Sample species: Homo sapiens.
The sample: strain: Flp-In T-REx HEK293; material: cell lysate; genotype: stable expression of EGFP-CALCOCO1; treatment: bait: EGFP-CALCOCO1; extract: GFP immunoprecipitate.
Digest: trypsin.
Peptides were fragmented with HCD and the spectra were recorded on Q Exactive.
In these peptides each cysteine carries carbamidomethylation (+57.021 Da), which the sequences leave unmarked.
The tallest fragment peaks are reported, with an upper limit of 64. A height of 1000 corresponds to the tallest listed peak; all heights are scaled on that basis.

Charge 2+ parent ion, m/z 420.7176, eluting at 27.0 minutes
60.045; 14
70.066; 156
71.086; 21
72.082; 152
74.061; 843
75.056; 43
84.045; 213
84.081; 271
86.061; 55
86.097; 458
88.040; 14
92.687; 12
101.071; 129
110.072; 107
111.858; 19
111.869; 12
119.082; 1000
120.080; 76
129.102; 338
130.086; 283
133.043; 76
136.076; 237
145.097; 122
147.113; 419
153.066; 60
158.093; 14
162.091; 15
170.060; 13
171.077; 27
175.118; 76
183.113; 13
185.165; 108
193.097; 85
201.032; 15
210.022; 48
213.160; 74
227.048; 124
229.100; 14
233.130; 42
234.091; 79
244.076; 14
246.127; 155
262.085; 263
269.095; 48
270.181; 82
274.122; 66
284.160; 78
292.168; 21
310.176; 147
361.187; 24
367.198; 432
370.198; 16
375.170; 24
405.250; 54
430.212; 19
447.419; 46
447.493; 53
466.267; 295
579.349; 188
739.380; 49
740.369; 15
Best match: TCLVGYK
Probability: 0.99
PTMs: only the fixed ones
Elemental formula: C37H61N9O11S
Calculated mass: 839.4211 Da
Precursor mass error: -0.6 ppm
Cleavages seen: 6 of 6
Protein: Transcription initiation factor TFIID subunit 5 (TAF5, Q15542)
Position in protein: 576-582
Taxon: Homo sapiens
Peaks accounted for: {"72.082": "Imm-V", "74.061": "a1", "84.081": "Imm-K-NH3", "86.097": "Imm-L/I", "129.102": "y1-H2O", "130.086": "y1-NH3", "133.043": "Imm-C(cam)", "136.076": "Imm-Y", "147.113": "y1", "185.165": "int(LV-CO)", "213.160": "int(LV)", "234.091": "a2", "244.076": "b2-H2O", "246.127": "int(CL-CO)", "262.085": "b2", "270.181": "int(LVG)", "274.122": "int(CL)", "292.168": "y2-H2O", "310.176": "y2", "367.198": "y3", "375.170": "b3", "430.212": "int(CLVG)", "466.267": "y4", "579.349": "y5", "739.380": "y6"}